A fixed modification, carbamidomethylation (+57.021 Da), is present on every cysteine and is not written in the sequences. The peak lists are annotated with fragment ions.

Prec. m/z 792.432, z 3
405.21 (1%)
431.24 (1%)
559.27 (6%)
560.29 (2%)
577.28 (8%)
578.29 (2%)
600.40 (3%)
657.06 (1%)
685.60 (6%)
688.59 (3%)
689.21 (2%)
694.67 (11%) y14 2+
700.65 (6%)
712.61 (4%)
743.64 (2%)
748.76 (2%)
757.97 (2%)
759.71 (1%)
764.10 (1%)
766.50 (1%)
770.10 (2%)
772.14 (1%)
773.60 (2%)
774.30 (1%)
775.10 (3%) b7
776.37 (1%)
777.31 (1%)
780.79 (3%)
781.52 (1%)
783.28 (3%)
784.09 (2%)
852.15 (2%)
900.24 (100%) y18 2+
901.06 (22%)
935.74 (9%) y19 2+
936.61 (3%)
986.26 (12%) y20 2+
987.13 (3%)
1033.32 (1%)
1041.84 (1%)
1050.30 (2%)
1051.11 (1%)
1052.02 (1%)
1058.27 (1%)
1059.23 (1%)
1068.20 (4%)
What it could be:
1. LYQTAPTDPTITAAAGSTLNIKK | probable, 90%
PTMs: none | Elemental formula: C105H175N27O35 | Calculated monoisotopic mass: 2374.2744 Da | Intensity explained: 54% | Backbone bonds with an ion: 5 of 22 | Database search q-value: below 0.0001 | Precursor neutral mass: 2374.274 Da | Residues whose order the peaks leave open: L1-Q3, P6-T7, D8-P9, T10-K23

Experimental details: Sample: Magallana gigas. Experimental condition: material: gill mitochondria; extract: phosphoprotein-enriched mitochondrial proteins. Proteolysis was carried out with trypsin. The fragment scans are low resolution (about ±0.5 m/z).